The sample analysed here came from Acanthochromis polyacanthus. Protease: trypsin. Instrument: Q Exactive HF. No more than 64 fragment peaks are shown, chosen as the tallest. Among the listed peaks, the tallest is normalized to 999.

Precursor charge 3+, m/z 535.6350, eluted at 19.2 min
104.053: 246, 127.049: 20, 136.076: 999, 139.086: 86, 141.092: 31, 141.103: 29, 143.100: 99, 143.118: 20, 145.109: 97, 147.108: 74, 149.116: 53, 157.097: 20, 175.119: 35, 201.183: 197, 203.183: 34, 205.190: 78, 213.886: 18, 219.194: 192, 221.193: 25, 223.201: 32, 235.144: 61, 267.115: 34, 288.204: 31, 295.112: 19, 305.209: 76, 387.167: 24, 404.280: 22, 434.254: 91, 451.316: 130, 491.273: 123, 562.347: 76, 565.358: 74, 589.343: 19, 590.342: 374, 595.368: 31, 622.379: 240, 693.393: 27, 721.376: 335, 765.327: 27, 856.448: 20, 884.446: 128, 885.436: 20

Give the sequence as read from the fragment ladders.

For the precursor at m/z 535.6350 in charge state 3+, the neutral mass is 1603.883 Da.

The y-ion series, read from the C-terminus, with a start of 19.018 (water plus a proton):
y1 451.316: +432.298 = K(+304.21)
y2 565.358: +114.042 = N
y3 622.379: +57.021 = G
From: last y ion; to: whole peptide (MH+); difference: 982.51 = a gap of unknown composition

The b-ion series, read from the N-terminus, with a start of 1.007 (one proton):
b1 434.254: +433.247 = E with the terminal +304.21
b2 491.273: +57.019 = G
b3 590.342: +99.069 = V
b4 721.376: +131.034 = M
b5 884.446: +163.070 = Y

Joining the ladders at b 884.446 and y 622.379: 99.07 = V

The assignment is [iTRAQ8plex]-EGVMYVGNK[iTRAQ8plex], and calculation gives its mass as 1603.885 Da.

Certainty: 98%
Peak annotations: 136.076 -> imm. Y, 590.342 -> b3, 721.376 -> b4, 104.053 -> imm. M, 622.379 -> y3, 451.316 -> y1, 884.446 -> b5, 491.273 -> b2, 434.254 -> b1, 562.347 -> a3, 305.209 -> cleaved tag, 565.358 -> y2, 856.448 -> a5, 157.097 -> int(GV)